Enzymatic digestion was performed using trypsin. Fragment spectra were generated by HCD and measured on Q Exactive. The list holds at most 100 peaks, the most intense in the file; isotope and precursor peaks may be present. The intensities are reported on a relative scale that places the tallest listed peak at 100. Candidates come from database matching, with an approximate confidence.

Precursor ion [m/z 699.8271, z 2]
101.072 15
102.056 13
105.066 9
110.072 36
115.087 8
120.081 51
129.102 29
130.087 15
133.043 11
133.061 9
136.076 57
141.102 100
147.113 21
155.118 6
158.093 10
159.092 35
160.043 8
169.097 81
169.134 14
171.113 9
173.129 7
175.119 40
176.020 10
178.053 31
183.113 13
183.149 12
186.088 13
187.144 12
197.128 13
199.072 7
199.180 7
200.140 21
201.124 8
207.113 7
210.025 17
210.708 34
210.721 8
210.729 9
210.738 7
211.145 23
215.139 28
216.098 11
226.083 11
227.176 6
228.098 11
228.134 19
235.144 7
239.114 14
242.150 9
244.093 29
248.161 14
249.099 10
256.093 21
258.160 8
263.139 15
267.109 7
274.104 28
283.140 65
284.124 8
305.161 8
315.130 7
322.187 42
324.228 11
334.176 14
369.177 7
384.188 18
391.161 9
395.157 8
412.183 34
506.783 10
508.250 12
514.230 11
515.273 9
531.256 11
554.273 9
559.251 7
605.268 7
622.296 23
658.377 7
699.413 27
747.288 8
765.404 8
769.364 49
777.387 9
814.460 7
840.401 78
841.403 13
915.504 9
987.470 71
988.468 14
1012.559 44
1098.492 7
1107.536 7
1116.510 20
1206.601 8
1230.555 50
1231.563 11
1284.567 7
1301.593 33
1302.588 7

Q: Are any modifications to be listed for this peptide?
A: No reportable modification.

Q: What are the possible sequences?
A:
#1 PANEFAFNGEFR | 0.99

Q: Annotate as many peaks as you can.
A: Imm-E = 102.06 | Imm-F = 120.08 | a2 = 141.10 | y1-NH3 = 158.09 | b2 = 169.10 | y1 = 175.12 | int AN = 186.09 | int NE-CO = 216.10 | int NE-H2O = 226.08 | int NE = 244.09 | b3 = 283.14 | y2-NH3 = 305.16 | int ANE = 315.13 | y2 = 322.19 | a4 = 384.19 | int NEF = 391.16 | b4-NH3 = 395.16 | b4 = 412.18 | y4 = 508.25 | a5 = 531.26 | b5 = 559.25 | y5-NH3 = 605.27 | y5 = 622.30 | y6 = 769.36 | y7 = 840.40 | y7 iso1 = 841.40 | y8 = 987.47 | y8 iso1 = 988.47 | y9-H2O = 1098.49 | y9 = 1116.51 | y10 = 1230.56 | y10 iso1 = 1231.56 | y11-NH3 = 1284.57 | y11 = 1301.59 | y11 iso1 = 1302.59

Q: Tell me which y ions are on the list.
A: y1, y2, y4, y5, y6, y7, y8, y9, y10 and y11.

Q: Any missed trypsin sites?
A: No site was missed.

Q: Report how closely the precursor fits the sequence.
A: The m/z calculates to 699.8255, so the error is +2.3 ppm.

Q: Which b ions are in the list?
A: b2, b3, b4 and b5.